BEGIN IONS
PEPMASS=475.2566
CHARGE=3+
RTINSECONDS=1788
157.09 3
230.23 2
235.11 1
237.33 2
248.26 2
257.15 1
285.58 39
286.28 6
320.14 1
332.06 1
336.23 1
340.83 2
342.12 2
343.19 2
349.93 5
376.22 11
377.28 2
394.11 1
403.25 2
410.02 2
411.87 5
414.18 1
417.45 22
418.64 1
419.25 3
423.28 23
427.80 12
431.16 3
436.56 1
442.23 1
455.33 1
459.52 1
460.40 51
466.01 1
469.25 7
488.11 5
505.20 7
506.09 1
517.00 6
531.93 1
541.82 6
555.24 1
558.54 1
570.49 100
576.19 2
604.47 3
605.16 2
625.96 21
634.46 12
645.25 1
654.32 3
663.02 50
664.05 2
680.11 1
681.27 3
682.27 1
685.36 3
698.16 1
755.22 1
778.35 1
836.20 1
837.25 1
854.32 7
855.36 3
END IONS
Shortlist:
1) VGQGYPHDPPK[TMT6plex] - 0.99
Formula: C62[13C]4H99N16[15N]O18 | Monoisotopic mass: 1422.7459 Da | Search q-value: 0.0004 | From protein: NEDD8-conjugating enzyme Ubc12 (UBE2M, P61081) | Observed mass: 1422.748 Da | Order taken from the database: Q3-G4
Ion assignments:
157.09	b2
237.33	y2^2
285.58	y3^2
343.19	y4^2
376.22	y1
377.28	y1+i
411.87	y5^2
417.45	y9-H2O^3
423.28	y9^3
427.80	b8^2
460.40	y6^2
505.20	b5
506.09	b5+i
541.82	y7^2
570.49	y8^2 or y3
625.96	y9-NH3^2
634.46	y9^2
663.02	y10^2
685.36	y4
854.32	b8
855.36	b8+i

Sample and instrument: The sample was obtained from Homo sapiens. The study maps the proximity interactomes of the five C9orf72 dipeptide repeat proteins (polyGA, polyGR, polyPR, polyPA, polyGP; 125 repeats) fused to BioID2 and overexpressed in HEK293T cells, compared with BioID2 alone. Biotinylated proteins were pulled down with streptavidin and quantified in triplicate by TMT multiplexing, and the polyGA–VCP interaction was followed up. Sample details: strain: HEK293T; material: cells; extract: streptavidin pull-down of biotinylated proteins; mixed conditions: BioID2 alone, BioID2-polyGP, -polyGA, -polyPA, -polyGR, -polyPR, pools. Proteolysis was carried out with trypsin. The mass spectrometer used was Orbitrap Fusion Lumos, with CID as the fragmentation method. Fragment m/z values are accurate only to about 0.5.